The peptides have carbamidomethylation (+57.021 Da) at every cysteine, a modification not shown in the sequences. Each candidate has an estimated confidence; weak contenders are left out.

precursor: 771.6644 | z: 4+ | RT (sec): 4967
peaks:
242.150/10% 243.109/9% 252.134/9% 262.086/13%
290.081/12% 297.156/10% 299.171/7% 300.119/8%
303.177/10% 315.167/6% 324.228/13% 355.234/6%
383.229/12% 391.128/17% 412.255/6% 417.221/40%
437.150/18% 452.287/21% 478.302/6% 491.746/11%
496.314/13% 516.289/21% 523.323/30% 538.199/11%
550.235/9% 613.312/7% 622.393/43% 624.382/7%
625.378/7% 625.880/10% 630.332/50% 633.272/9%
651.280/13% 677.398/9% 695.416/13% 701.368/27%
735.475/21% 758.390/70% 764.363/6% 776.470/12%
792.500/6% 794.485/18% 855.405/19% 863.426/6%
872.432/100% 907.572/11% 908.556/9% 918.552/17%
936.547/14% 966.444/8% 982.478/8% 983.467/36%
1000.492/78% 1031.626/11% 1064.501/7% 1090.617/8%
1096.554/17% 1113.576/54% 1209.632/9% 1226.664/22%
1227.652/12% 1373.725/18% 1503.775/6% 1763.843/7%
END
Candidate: ATPLIQAVLGGSLVTCEFLLQNGANVNQR
Est. probability: 99%
Elemental formula: C134H223N39O42S
Calculated monoisotopic mass: 3082.6234 Da
Precursor error: +1.7 ppm
Explained intensity: 81%
Cleavages seen: 16 of 28
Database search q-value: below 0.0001
Observed mass: 3082.628 Da
Annotated peaks:
303.177 → y2 +QR
417.221 → y3 +N
516.289 → y4 +V
630.332 → y5 +N
701.368 → y6 +A
758.390 → y7 +G
872.432 → y8 +N
1000.492 → y9 +Q
1113.576 → y10 +L
1226.664 → y11 +L
1373.725 → y12 +F
1763.843 → y15 +TCE
383.229 → b4
496.314 → b5 +I
695.416 → b7 +QA
794.485 → b8 +V
613.312 → y5-NH3
855.405 → y8-NH3
983.467 → y9-NH3
1096.554 → y10-NH3
1209.632 → y11-NH3
252.134 → b3-H2O
478.302 → b5-H2O
677.398 → b7-H2O
776.470 → b8-H2O
1090.617 → b12-H2O
242.150 → a3
355.234 → a4
243.109 → internal QN
262.086 → internal TC
290.081 → internal CE
299.171 → internal QAV
315.167 → internal LGGS
324.228 → internal PLI
391.128 → internal TCE
412.255 → internal IQAV
437.150 → internal CEF
452.287 → internal PLIQ
523.323 → internal PLIQA
538.199 → internal TCEF
550.235 → internal CEFL
622.393 → internal PLIQAV

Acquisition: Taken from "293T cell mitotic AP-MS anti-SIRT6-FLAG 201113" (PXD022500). The origin of the sample is Homo sapiens. The study asks how SIRT6 and the anaphase-promoting complex (APC/C) regulate each other during mitosis. HEK293T cells stably expressing FLAG-tagged SIRT6 or an empty vector were arrested in mitosis with paclitaxel, and anti-FLAG immunoprecipitates were analysed by affinity purification mass spectrometry to find SIRT6 interaction partners. Sample details: strain: HEK293T; material: cells; treatment: paclitaxel (mitotic arrest); time: mitosis; medium: DMEM with 10% fetal bovine serum; extract: anti-FLAG immunoprecipitation, in-gel digest. The digest was prepared with trypsin. Instrument used: Q Exactive HF. Fragmentation used: HCD.